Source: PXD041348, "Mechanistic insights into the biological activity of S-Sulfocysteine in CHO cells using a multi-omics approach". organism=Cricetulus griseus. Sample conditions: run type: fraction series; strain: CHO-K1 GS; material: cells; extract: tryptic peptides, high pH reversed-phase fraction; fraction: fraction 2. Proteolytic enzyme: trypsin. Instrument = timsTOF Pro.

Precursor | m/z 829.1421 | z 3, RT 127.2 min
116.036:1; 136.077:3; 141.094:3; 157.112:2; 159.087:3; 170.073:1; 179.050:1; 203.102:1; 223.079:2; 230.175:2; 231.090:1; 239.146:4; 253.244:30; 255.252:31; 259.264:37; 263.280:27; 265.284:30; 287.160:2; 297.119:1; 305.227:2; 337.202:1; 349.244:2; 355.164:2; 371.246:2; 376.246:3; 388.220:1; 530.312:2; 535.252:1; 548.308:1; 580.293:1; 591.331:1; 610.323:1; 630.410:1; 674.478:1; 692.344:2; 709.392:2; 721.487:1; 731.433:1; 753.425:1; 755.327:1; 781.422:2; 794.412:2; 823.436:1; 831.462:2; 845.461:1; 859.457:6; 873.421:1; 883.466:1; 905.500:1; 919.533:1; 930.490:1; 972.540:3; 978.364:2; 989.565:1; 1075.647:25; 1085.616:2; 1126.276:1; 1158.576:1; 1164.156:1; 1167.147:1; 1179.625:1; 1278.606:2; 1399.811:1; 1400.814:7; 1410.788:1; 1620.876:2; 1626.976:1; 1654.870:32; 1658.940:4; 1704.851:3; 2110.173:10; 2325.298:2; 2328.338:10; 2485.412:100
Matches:
#1 [TMTpro]-APEQELLPLDPEEIRK[TMTpro], high
Theoretical neutral mass: 2484.4085 Da; Error: -1.6 ppm; Explained intensity: 36%; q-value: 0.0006; Measured neutral mass: 2484.404 Da; Residues whose order the peaks leave open: P2-E5, P8-D10, P11-K16
Fragment assignments: 376.246: b1 | 831.462: a5 | 859.457: b5 | 972.540: b6 | 1075.647: y6 | 1085.616: b7 | 1400.814: y9 | 1410.788: b10 | 1626.976: y11 | 2110.173: y15 | 2485.412: p